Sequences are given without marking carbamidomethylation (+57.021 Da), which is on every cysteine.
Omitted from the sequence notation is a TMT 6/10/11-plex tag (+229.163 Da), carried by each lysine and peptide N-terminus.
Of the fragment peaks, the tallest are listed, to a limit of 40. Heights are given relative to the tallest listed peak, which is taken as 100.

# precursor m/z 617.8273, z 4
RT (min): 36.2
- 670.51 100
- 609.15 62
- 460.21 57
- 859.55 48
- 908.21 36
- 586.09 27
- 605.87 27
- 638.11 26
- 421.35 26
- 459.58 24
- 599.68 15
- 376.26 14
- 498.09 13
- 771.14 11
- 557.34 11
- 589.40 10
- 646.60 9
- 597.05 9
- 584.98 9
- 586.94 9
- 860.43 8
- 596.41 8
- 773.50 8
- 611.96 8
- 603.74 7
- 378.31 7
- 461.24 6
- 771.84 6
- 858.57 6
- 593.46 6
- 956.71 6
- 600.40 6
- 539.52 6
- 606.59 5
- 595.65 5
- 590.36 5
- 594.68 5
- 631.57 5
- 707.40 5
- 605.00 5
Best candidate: DDPPPPEDDENKEKR
Chance of being right: 95%
Next best: none in contention
PTMs: only the fixed ones; Calculated mass: 2467.2799 Da; Cleavages seen: 6 of 14; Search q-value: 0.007; Protein: S-phase kinase-associated protein 1 (SKP1, P63208); Precursor neutral mass: 2467.280 Da; Order not fixed by the main ion series: D1-D2, P6-E7, E10-R15
Fragment assignments: 631.57 is y6²⁺; 498.09 is y8³⁺; 859.55 is y10²⁺; 908.21 is y11²⁺; 605.87 is y11³⁺; 956.71 is y12²⁺; 638.11 is y12³⁺; 670.51 is y13³⁺; 460.21 is b2; 557.34 is b3; 461.24 is b2 iso1

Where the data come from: Taxonomy: Homo sapiens. Enzyme used for proteolysis: trypsin. Instrument and fragmentation method: Orbitrap Fusion Lumos, CID. Fragments were measured at unit resolution, so match them within 0.5 m/z.